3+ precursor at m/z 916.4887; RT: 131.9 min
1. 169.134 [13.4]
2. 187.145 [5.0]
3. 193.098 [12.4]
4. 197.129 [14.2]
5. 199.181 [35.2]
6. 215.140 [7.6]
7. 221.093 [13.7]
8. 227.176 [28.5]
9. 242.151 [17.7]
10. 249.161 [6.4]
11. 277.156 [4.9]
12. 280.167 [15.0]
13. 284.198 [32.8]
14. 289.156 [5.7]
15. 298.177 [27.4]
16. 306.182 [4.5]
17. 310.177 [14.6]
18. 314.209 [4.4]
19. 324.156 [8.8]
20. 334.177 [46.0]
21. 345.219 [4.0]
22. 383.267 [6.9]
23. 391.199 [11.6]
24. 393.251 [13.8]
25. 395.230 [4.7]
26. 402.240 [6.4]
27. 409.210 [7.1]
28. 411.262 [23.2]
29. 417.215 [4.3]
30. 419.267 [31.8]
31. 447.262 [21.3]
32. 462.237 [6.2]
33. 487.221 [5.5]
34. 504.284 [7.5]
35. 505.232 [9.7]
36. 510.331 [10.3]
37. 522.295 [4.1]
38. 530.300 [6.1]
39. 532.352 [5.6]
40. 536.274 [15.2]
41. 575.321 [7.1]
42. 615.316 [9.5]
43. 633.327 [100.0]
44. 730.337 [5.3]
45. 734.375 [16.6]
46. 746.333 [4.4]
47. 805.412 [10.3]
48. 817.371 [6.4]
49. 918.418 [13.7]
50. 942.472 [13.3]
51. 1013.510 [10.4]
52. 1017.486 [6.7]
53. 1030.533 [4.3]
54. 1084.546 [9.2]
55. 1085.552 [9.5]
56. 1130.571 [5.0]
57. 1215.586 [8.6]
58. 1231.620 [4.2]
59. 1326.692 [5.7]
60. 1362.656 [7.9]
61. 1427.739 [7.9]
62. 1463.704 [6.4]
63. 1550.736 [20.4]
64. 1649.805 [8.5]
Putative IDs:
1. ILGYLQPVTLVSTFMAAHATPPEYK - 0.99
Monoisotopic mass: 2746.4404 Da
Precursor mass error: +1.4 ppm
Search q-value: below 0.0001
From protein: Imidazolonepropionase (hutI, Q8RFG1)
Organism: Fusobacterium nucleatum
Measured neutral mass: 2746.444 Da
Residues the ladder does not order: L5-Q6, P7-L10, P22-E23, Y24-K25
Matched peaks: y5 (633.327), int LGY (334.177), a2 (199.181), b3 (284.198), a4 (419.267), b2 (227.176), int PVT (298.177), int PVTL (411.262), b4 (447.262), y14 (1550.736), int LQ (242.151), y6 (734.375), y4 (536.274), int PVT-H2O (280.167), y2 (310.177), int PV (197.129), int GY (221.093), int PV-CO (169.134), y8 (942.472), int GY-CO (193.098), y9 (1013.510), int PVTLV (510.331), y7 (805.412), y5-H2O (615.316), y20-H2O 2+ (1085.552), y10 (1084.546), int PPE (324.156), y11 (1215.586), y15 (1649.805), y12 (1362.656), int TL (215.140), int YL-CO (249.161), y13 (1463.704), int GYLQ (462.237), int PPEY (487.221), int TL-CO (187.145), int YL (277.156), int VTL (314.209), y19 2+ (1030.533)

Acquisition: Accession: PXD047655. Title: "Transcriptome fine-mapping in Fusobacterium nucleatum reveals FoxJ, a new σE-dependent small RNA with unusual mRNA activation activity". Sample from Fusobacterium nucleatum subsp. nucleatum ATCC 23726. Recorded for this sample: strain: ATCC 23726; material: cells; genome: NZ_CP028109.1. Protease used: trypsin. Recorded with HCD fragmentation (instrument: Orbitrap Fusion).